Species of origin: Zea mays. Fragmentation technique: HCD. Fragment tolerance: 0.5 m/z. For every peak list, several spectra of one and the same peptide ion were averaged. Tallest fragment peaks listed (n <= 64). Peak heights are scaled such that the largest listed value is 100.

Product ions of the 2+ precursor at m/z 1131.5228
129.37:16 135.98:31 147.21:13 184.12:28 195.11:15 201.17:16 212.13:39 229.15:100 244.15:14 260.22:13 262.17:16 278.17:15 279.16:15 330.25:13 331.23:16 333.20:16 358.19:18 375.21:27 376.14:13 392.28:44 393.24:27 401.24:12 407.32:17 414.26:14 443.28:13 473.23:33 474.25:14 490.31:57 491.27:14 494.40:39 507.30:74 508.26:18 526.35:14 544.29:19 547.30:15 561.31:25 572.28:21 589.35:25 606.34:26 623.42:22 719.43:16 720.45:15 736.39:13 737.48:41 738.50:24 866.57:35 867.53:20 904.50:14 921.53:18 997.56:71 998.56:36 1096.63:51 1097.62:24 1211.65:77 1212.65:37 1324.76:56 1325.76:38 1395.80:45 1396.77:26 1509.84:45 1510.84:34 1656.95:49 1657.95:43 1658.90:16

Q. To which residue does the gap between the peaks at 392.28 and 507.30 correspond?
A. The interval measures 115.02 and matches aspartate (D), residue mass 115.03.

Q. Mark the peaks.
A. {"y1 +K": 147.21, "y2 +L": 260.22, "y3 +F": 407.32, "y4 +S": 494.40, "y5 +E": 623.42, "y6 +N": 737.48, "y7 +E": 866.57, "y8 +M": 997.56, "y9 +V": 1096.63, "y10 +D": 1211.65, "y11 +L": 1324.76, "y12 +A": 1395.80, "y13 +N": 1509.84, "y14 +F": 1656.95, "b2 +NN": 229.15, "b3 +Y": 392.28, "b4 +D": 507.30, "b5 +V": 606.34, "b12": 1396.77, "y6-H2O": 719.43, "b2-NH3": 212.13, "b3-NH3": 375.21, "b4-NH3": 490.31, "b5-NH3": 589.35, "b6-NH3": 736.39, "b8-NH3": 921.53, "a2": 201.17, "immonium Y": 135.98, "b4-NH3 M+1": 491.27, "b4 M+1": 508.26, "y6 M+1": 738.50, "y8 M+1": 998.56, "y9 M+1": 1097.62, "y10 M+1": 1212.65, "y11 M+1": 1325.76, "y13 M+1": 1510.84, "y14 M+1": 1657.95}

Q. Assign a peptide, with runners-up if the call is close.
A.
1. NNYDVFNALDVMENESFLK, very strong

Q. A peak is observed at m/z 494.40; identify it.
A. Identity of m/z 494.40: y4 - the last 4 residues (SFLK), charge 1+.

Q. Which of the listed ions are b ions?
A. b2, b3, b4, b5 and b12.

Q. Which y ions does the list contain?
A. y1, y2, y3, y4, y5, y6, y7, y8, y9, y10, y11, y12, y13 and y14.

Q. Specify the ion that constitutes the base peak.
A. What appears at m/z 229.15 is b2, namely the first 2 residues (NN), charge 1+.